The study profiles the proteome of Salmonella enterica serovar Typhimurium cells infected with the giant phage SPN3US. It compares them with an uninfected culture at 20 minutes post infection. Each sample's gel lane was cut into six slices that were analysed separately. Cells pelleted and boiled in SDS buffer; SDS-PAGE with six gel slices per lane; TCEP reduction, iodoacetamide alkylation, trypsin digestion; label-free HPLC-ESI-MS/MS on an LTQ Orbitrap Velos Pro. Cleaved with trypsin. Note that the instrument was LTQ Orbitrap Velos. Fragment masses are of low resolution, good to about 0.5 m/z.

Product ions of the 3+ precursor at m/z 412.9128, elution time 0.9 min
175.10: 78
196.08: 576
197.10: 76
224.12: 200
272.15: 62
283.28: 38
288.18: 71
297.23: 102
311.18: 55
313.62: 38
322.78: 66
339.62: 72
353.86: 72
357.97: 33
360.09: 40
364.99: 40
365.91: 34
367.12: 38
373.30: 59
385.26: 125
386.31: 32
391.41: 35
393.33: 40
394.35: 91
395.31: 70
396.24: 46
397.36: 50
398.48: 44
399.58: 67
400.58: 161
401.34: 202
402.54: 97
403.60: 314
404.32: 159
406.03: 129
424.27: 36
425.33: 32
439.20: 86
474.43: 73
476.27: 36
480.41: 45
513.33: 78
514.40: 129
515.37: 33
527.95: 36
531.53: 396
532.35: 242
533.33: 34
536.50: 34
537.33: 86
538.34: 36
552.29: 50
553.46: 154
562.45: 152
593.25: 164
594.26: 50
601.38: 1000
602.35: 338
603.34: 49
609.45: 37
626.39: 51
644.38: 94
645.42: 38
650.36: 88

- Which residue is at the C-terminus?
  It is lysine (K).

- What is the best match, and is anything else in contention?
  LNHVEIGTILK (0.99)

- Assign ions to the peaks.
  474.43 is y4, 531.53 is y5 +G, 644.38 is y6 +I, 562.45 is y10++, 593.25 is b5, 297.23 is b5++, 553.46 is y10-H2O++, 594.26 is b5 isotope, 645.42 is y6 isotope

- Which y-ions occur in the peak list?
  y4, y5, y6 and y10.